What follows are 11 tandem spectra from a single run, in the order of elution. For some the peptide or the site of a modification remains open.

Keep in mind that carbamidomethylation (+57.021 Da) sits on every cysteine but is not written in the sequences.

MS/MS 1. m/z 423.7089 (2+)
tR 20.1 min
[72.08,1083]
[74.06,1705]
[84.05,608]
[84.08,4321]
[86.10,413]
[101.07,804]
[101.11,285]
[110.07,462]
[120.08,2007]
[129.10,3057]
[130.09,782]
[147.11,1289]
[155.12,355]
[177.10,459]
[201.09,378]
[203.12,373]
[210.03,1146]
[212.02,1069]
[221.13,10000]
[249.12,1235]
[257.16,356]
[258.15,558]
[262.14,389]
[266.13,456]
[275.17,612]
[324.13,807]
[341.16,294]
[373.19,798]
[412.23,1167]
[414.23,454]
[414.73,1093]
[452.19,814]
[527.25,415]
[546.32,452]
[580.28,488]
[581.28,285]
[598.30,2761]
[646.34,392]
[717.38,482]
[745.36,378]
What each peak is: 74.06 = a1 | 84.05 = imm(Q-NH3) | 84.08 = imm(K-NH3) | 101.07 = imm(Q) | 101.11 = imm(K) | 110.07 = imm(H) | 120.08 = imm(F) | 129.10 = y1-H2O | 130.09 = y1-NH3 | 147.11 = y1 | 221.13 = a2 | 249.12 = b2 | 257.16 = y2-H2O | 258.15 = y2-NH3 | 266.13 = int HQ | 275.17 = y2 | 324.13 = int ADH | 373.19 = y6²⁺ | 412.23 = y3 | 452.19 = int ADHQ | 527.25 = y4 | 580.28 = y5-H2O | 598.30 = y5 | 745.36 = y6
Peptide call: TFADHQK - firm
Theoretical neutral mass: 845.4032 Da | Precursor error: +0.1 ppm | Explained intensity: 80% | Protein: DEAD-box ATP-dependent RNA helicase CshA (cshA, Q99SH6) | Order not shown by the fragments: none

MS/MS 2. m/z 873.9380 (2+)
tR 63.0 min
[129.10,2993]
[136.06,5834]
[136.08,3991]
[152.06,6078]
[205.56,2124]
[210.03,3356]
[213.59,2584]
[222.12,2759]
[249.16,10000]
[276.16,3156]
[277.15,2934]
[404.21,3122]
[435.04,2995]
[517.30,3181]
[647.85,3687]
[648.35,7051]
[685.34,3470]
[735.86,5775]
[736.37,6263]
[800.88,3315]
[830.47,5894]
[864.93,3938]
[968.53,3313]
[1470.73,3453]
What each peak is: 129.10 = y1-H2O | 136.08 = imm(Y) | 249.16 = a2 | 276.16 = y2 | 277.15 = b2 | 404.21 = y3 | 517.30 = y4 | 685.34 = y12²⁺ | 735.86 = y13²⁺ | 736.37 = b13²⁺ | 800.88 = b14²⁺ | 830.47 = y7 | 864.93 = p-H2O²⁺ | 1470.73 = y13
Peptide call: YLTGTDEHGQKIQEK - firm
Theoretical neutral mass: 1745.8584 Da | Precursor error: +1.7 ppm | Explained intensity: 61% | Protein: Methionine--tRNA ligase (metG, P67578) | Order not shown by the fragments: Y1-L2, G4-H8, G9-K11

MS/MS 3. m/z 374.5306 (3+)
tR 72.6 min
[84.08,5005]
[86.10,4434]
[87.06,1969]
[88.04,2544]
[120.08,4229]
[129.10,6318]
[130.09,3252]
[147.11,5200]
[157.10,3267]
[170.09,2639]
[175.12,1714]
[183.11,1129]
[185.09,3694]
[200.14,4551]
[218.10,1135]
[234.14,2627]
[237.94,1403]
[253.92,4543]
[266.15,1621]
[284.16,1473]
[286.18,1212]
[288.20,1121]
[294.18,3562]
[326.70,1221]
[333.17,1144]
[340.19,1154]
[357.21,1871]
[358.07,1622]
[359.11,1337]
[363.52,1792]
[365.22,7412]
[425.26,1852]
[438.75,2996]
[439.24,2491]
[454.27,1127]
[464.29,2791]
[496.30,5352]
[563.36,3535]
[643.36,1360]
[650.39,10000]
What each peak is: 84.08 = imm(K-NH3) | 86.10 = imm(L/I) | 87.06 = a1 | 120.08 = imm(F) | 129.10 = y1-H2O | 130.09 = y1-NH3 | 147.11 = y1 | 218.10 = a2 | 234.14 = y2 | 365.22 = y6²⁺ | 438.75 = y7²⁺
Peptide call: NMFIRPESK - firm
Theoretical neutral mass: 1120.5699 Da | Precursor error: +0.1 ppm | Explained intensity: 38% | Order not shown by the fragments: N1-M2, I4-E7

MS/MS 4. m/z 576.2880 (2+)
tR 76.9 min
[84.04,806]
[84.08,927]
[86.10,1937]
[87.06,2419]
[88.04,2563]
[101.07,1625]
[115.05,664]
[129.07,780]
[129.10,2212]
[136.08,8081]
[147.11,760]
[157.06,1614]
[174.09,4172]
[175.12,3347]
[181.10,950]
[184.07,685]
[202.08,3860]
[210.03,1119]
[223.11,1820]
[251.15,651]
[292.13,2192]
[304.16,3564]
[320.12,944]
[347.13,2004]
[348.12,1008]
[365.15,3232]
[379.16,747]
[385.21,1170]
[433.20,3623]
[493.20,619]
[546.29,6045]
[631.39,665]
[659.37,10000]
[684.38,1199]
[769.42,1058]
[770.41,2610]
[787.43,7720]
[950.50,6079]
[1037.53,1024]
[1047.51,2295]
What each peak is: 84.04 = imm(E-H2O) | 86.10 = imm(L/I) | 87.06 = a1 | 101.07 = imm(Q) | 136.08 = imm(Y) | 174.09 = a2 | 175.12 = y1 | 184.07 = b2-H2O | 202.08 = b2 | 292.13 = int YQ | 304.16 = y2 | 347.13 = b3-H2O | 348.12 = b3-NH3 | 365.15 = b3 | 379.16 = int SYQ | 385.21 = y6-H2O²⁺ | 433.20 = y3 | 493.20 = b4 | 546.29 = y4 | 659.37 = y5 | 769.42 = y6-H2O | 770.41 = y6-NH3 | 787.43 = y6 | 950.50 = y7 | 1037.53 = y8
Peptide call: NSYQLIEER - firm
Theoretical neutral mass: 1150.5619 Da | Precursor error: -0.4 ppm | Explained intensity: 81% | Protein: Cysteine--tRNA ligase (cysS, Q932G0) | Order not shown by the fragments: none

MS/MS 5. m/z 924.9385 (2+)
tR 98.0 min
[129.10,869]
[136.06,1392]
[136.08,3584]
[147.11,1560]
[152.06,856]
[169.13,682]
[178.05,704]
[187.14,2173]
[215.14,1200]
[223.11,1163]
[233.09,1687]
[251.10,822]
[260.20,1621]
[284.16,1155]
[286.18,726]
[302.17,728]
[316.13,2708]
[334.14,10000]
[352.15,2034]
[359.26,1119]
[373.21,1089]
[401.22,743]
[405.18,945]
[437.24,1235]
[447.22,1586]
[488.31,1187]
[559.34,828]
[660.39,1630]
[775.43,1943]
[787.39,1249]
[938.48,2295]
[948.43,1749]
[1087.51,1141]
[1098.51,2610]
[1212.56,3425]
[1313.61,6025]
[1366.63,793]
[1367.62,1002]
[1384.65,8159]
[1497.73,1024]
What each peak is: 129.10 = y1-H2O | 136.08 = imm(Y) | 147.11 = y1 | 187.14 = int TI-CO | 215.14 = int TI | 223.11 = a2 | 233.09 = b2-H2O | 251.10 = b2 | 260.20 = y2 | 284.16 = int STI-H2O | 286.18 = int TIA | 302.17 = int STI | 334.14 = b3-H2O | 352.15 = b3 | 359.26 = y3 | 373.21 = int STIA | 447.22 = b4-H2O | 488.31 = y4 | 559.34 = y5 | 660.39 = y6 | 775.43 = y7 | 938.48 = y8 | 1098.51 = y9 | 1212.56 = y10 | 1313.61 = y11 | 1366.63 = y12-H2O | 1367.62 = y12-NH3 | 1384.65 = y12 | 1497.73 = y13
Peptide call: YSTIATNCYDTAEVIK - firm
Theoretical neutral mass: 1847.8611 Da | Precursor error: +0.7 ppm | Explained intensity: 83% | Protein: Uncharacterized protein (ACR79_03030, W8TTZ7) | Order not shown by the fragments: Y1-S2

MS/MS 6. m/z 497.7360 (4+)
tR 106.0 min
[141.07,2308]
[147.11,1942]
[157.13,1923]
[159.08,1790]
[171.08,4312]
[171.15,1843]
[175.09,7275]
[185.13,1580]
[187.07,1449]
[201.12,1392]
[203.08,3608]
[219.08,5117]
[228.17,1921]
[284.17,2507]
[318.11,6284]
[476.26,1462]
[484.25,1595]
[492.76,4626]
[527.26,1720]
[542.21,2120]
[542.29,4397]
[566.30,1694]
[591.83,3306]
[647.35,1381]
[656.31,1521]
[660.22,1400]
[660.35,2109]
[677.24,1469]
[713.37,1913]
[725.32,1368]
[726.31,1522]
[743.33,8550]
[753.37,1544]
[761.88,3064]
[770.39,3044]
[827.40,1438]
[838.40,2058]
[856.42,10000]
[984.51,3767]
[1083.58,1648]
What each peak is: 147.11 = y1 | 159.08 = int AD-CO | 175.09 = a2 | 187.07 = int AD | 201.12 = int LS | 203.08 = b2 | 228.17 = int VK | 284.17 = y2 | 318.11 = b3 | 484.25 = y8-NH3²⁺ | 492.76 = y8²⁺ | 527.26 = y4 | 542.29 = y9²⁺ | 591.83 = y10²⁺ | 647.35 = y11-H2O²⁺ | 677.24 = b6 | 713.37 = y12²⁺ | 725.32 = y6-H2O | 726.31 = y6-NH3 | 743.33 = y6 | 761.88 = y13-NH3²⁺ | 770.39 = y13²⁺ | 827.40 = y14-NH3²⁺ | 838.40 = y7-H2O | 856.42 = y7 | 984.51 = y8 | 1083.58 = y9
Peptide call: MADMNNEVVKLSEENHK - firm
Theoretical neutral mass: 1986.9139 Da | Precursor error: +0.5 ppm | Explained intensity: 75% | Protein: Cell cycle protein GpsB (gpsB, Q99U42) | Order not shown by the fragments: M1-A2, S12-E13, E14-N15

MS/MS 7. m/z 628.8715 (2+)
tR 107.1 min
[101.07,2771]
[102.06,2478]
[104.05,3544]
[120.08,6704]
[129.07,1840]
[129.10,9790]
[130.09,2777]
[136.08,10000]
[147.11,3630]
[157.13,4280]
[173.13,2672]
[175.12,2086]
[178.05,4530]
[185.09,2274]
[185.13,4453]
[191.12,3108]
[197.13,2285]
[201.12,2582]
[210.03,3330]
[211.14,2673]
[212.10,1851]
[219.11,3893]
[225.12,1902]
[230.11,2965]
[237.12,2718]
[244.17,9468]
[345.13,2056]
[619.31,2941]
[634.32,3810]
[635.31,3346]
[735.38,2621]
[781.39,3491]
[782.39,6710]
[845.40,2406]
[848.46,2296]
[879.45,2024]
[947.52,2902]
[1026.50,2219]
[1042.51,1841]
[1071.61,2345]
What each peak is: 136.08 = imm(Y) | 175.12 = y1 | 211.14 = b2 | 735.38 = y6 | 848.46 = y7 | 947.52 = y8
Peptide call: LPVVLYNVPSR - firm
Theoretical neutral mass: 1255.7289 Da | Precursor error: -0.3 ppm | Explained intensity: 16% | Protein: 4-hydroxy-tetrahydrodipicolinate synthase (dapA, P63947) | Order not shown by the fragments: L1-P2, Y6-S10

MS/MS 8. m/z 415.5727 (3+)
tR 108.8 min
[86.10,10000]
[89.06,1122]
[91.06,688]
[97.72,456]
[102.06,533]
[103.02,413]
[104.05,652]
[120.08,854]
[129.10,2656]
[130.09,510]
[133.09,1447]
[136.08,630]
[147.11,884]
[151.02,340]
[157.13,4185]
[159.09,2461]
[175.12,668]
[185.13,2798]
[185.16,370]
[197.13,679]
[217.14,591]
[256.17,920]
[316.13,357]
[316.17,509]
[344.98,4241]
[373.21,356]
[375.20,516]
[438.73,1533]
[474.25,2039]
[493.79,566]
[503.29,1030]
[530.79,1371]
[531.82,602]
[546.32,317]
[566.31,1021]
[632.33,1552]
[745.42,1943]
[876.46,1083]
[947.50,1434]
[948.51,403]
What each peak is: 86.10 = imm(L/I) | 102.06 = imm(E) | 104.05 = imm(M) | 157.13 = a2 | 175.12 = y1 | 185.13 = b2 | 256.17 = int ALA | 316.17 = int LAM | 373.21 = y6²⁺ | 375.20 = y3 | 438.73 = y7²⁺ | 474.25 = y8²⁺ | 503.29 = y4 | 530.79 = y9²⁺ | 566.31 = y10²⁺ | 632.33 = y5 | 745.42 = y6 | 876.46 = y7 | 947.50 = y8
Peptide call: IALAMIEKAER - firm
Theoretical neutral mass: 1243.6958 Da | Precursor error: +0.3 ppm | Explained intensity: 62% | Protein: Cysteine synthase (cysK, P63870) | Order not shown by the fragments: A9-E10

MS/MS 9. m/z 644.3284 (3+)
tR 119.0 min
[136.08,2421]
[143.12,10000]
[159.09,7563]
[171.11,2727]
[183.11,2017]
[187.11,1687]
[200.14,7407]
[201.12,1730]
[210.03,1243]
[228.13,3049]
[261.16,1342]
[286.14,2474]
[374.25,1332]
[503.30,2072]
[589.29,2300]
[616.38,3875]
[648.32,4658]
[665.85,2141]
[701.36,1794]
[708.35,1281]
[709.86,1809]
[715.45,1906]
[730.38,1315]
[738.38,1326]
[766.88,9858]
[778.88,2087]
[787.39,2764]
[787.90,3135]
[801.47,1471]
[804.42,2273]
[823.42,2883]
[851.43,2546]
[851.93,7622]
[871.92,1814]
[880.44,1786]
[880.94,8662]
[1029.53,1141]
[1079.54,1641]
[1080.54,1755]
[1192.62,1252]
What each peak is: 143.12 = a2 | 171.11 = b2 | 286.14 = b3 | 589.29 = y9²⁺ | 701.36 = y5-H2O | 709.86 = y11²⁺ | 766.88 = y12²⁺ | 823.42 = y13²⁺ | 871.92 = y14-H2O²⁺ | 880.94 = y14²⁺
Peptide call: GLDINQLSLEERMQER - fair / GLDINQISLEERMQER - speculative

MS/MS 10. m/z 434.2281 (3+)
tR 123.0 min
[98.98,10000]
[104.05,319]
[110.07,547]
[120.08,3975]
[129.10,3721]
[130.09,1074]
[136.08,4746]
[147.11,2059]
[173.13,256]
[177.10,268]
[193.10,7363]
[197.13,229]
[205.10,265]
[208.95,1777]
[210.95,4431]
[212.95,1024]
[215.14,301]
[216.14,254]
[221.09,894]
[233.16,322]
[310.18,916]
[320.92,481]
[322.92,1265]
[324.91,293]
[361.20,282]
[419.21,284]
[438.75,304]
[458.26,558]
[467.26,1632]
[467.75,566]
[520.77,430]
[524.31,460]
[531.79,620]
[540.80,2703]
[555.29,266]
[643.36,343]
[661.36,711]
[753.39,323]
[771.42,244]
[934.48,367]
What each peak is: 110.07 = imm(H) | 120.08 = imm(F) | 129.10 = y1-H2O | 130.09 = y1-NH3 | 136.08 = imm(Y) | 147.11 = y1 | 177.10 = int FG-CO | 193.10 = a2 | 197.13 = int TL-H2O | 205.10 = int FG | 215.14 = int TL | 216.14 = int SK | 221.09 = b2 | 310.18 = y2 | 438.75 = y7²⁺ | 458.26 = y8-H2O²⁺ | 467.26 = y8²⁺ | 524.31 = y4 | 531.79 = y9-H2O²⁺ | 540.80 = y9²⁺ | 643.36 = y5-H2O | 661.36 = y5
Peptide call: GYFGSKHTLYK - firm
Theoretical neutral mass: 1299.6612 Da | Precursor error: +1.0 ppm | Explained intensity: 60% | Protein: Large ribosomal subunit protein bL20 (rplT, P66107) | Order not shown by the fragments: G1-Y2, S5-K6, T8-L9

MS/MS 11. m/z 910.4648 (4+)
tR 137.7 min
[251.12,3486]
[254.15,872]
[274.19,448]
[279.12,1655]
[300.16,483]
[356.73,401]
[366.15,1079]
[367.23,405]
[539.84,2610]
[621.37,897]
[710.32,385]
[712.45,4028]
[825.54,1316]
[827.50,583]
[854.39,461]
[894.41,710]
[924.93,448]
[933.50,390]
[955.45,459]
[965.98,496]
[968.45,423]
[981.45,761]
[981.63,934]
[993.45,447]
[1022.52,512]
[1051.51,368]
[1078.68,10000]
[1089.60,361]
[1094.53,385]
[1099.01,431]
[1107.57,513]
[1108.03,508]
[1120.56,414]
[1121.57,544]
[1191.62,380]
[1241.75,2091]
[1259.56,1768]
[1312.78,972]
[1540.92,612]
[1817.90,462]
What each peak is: 251.12 = a2 | 254.15 = int PGV | 279.12 = b2 | 300.16 = int DLA | 356.73 = y6²⁺ | 366.15 = b3 | 367.23 = int PGVL | 539.84 = y10²⁺ | 621.37 = y11²⁺ | 712.45 = y6 | 825.54 = y7 | 827.50 = y15²⁺ | 981.63 = y9 | 993.45 = b19²⁺ | 1078.68 = y10 | 1241.75 = y11 | 1259.56 = b12 | 1312.78 = y12
Peptide call: MFSPSPAHFGAEPNSNTNVIDLAYPGVLPVVNKR - good
Theoretical neutral mass: 3637.8351 Da | Precursor error: -1.4 ppm | Explained intensity: 76% | Protein: Aspartyl/glutamyl-tRNA(Asn/Gln) amidotransferase subunit B (gatB, Q9RF06) | Order not shown by the fragments: M1-F2, P4-E12, P13-V19, I20-L22, G26-V27, P29-R34

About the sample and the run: The sample analysed here came from Staphylococcus aureus. Recorded for this sample: material: cytoplasmic proteins; method: label-free nanoLC-MS/MS. The enzyme used for digestion was trypsin.